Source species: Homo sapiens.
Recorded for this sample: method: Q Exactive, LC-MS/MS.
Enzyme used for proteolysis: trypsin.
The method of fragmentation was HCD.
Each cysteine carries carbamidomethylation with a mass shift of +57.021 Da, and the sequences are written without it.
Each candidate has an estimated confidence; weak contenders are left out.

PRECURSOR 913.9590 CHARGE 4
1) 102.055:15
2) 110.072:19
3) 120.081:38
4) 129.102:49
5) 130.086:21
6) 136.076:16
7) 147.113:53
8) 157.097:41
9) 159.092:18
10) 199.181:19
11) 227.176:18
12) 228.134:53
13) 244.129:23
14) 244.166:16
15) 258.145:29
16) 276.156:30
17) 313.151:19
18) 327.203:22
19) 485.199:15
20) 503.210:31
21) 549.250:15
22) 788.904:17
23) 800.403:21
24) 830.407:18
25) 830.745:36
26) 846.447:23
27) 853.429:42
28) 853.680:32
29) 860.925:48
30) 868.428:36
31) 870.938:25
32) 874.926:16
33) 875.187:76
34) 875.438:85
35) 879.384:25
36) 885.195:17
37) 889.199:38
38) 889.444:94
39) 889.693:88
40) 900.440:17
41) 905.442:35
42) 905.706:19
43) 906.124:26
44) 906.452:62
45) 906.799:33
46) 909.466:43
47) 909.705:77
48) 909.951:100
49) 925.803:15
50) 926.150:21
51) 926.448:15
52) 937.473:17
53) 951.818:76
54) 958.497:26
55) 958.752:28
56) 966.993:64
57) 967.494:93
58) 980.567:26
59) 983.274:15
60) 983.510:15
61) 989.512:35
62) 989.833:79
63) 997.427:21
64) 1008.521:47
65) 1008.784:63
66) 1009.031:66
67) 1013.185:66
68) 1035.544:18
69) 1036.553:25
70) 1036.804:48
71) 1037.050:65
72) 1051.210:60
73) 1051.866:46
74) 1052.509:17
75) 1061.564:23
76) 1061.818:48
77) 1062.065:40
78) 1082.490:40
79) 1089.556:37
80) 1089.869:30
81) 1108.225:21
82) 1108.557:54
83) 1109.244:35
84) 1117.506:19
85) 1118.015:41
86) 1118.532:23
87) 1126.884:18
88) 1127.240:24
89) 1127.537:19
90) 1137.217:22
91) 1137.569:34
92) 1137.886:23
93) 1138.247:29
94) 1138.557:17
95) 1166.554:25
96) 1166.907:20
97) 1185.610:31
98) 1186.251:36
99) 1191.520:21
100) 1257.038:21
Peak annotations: 147.113 y1, 276.156 y2, 549.250 y5, 879.384 y8, 966.993 y18 2+, 1118.532 y21 2+, 830.407 y23 3+, 868.428 y24 3+, 906.124 y25 3+, 951.818 y26 3+, 1013.185 y28 3+, 1108.225 y31 3+, 1137.217 y32 3+, 157.097 b2, 244.129 b3, 503.210 b6, 800.403 b9, 937.473 b10, 860.925 b17 2+, 889.444 b18 2+, 1035.544 b30 3+, 130.086 y1-NH3, 258.145 y2-H2O, 313.151 b4-H2O, 485.199 b6-H2O, 1108.557 b22-NH3 2+, 129.102 a2, 909.466 prec-H2O 4+, 909.705 prec-NH3 4+, 102.055 E immonium, 110.072 H immonium, 159.092 W immonium, 830.745 y23 3+ isotope, 906.452 y25 3+ isotope, 909.951 prec-NH3 4+ isotope, 967.494 y18 2+ isotope
Peptide matches: {"VGSSGDIALHINPRMGN[+0.9840]GTVVRNSLLNGSWGSEEK": 0.95}
Elemental formula: C154H250N48O53S; Theoretical neutral mass: 3651.8064 Da; Precursor mass error: +0.1 ppm; Explained intensity: 40%; From protein: Galectin-4 (LGALS4, P56470); Position in protein: 227-261; Protein's organism: Homo sapiens; Precursor neutral mass: 3651.807 Da